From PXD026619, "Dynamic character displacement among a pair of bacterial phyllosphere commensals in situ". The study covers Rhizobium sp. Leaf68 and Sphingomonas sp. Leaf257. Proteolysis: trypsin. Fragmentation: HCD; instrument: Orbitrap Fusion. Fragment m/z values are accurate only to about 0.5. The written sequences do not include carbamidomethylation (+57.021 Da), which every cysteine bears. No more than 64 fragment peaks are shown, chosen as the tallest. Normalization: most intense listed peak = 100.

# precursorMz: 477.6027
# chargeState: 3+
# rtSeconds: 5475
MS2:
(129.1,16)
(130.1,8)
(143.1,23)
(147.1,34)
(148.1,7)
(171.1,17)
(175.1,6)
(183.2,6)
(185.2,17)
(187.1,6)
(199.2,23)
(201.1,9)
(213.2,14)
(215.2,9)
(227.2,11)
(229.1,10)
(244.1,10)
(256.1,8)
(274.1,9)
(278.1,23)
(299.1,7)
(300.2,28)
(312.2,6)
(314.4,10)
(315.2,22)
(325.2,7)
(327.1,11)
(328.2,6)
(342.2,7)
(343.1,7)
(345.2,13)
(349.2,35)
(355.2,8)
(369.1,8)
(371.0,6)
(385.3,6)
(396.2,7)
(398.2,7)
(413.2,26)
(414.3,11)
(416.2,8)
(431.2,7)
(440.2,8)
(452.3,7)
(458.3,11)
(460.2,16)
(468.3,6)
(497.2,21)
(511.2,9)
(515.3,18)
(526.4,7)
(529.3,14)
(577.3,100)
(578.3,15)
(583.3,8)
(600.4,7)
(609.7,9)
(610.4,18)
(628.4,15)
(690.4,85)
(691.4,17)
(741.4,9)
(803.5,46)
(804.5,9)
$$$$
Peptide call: VAAGDTLLIVEAMK
How sure: high
PTMs: none; Formula: C63H111N15O20S; Calculated monoisotopic mass: 1429.7851 Da; Error: +0.9 ppm; Share of listed intensity explained: 52%; Observed mass: 1429.786 Da; Stretches of unproven order: V1-A2, A3-G4, D5-T6, V10-E11
Peak identities: 129.1 is y1-18, 143.1 is a2, 147.1 is y1, 171.1 is b2, 175.1 is y3^2, 278.1 is y2, 299.1 is b4, 349.2 is y3, 396.2 is b5-18, 468.3 is b10-18^2, 497.2 is b6-18, 515.3 is b6, 577.3 is y5, 578.3 is y5 13C, 628.4 is b7, 690.4 is y6, 691.4 is y6 13C, 741.4 is b8, 803.5 is y7, 804.5 is y7 13C